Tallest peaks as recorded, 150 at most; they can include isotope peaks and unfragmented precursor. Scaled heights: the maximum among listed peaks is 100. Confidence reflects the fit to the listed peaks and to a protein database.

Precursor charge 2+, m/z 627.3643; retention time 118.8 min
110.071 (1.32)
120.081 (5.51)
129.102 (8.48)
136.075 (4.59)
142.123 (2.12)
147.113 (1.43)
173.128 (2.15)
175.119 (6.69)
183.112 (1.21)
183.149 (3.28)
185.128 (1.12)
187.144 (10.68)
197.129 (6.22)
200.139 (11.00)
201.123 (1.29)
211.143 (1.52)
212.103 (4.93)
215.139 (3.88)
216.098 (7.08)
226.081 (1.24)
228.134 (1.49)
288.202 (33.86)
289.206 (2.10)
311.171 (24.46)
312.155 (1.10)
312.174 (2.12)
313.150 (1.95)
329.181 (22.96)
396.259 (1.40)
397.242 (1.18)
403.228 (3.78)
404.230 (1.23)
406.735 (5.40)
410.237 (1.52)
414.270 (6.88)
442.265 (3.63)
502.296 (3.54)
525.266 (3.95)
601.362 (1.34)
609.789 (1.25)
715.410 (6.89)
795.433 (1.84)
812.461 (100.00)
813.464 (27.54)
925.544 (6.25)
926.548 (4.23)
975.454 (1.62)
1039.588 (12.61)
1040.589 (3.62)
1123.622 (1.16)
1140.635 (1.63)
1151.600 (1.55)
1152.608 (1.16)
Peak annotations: 175.119 y1 +R, 288.202 y2 +I, 403.228 y3 +D, 502.296 y4 +V, 601.362 y5 +V, 715.410 y6 +N, 812.461 y7 +P, 406.735 y7^2+, 925.544 y8 +L, 1039.588 y9 +N, 1140.635 y10 +T, 215.139 b2 +LT, 329.181 b3 +N, 442.265 b4 +L, 795.433 y7-17, 197.129 b2-18, 311.171 b3-18, 312.155 b3-17, 187.144 a2, 414.270 a4, 183.149 int. LP-28, 200.139 int. NL-28, 211.143 int. LP, 212.103 int. PN, 216.098 int. TN, 228.134 int. NL, 410.237 int. PNVV, 525.266 int. PNVVD, 289.206 y2 isotope, 312.174 b3-18 isotope, 404.230 y3 isotope, 813.464 y7 isotope, 926.548 y8 isotope, 1040.589 y9 isotope
Sequence: LTNLPNVVDIR [near certain]
Modifications: none | Elemental formula: C55H96N16O17 | Monoisotopic mass: 1252.7139 Da | Error: +0.1 ppm | Bonds covered: 10 of 10 | Stretches of unproven order: none

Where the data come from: Sample details: organism: microbial mat metagenome (Epsilon- and Gammaproteobacteria); material: filamentous microbial biofilm; setting: shallow-water marine gas vent, about 3 m depth; extract: total protein, Laemmli buffer and urea, in-gel trypsin digest; method: label-free nanoLC-MS/MS, C18, Q Exactive HF, data-dependent acquisition. The peptides result from digestion with trypsin.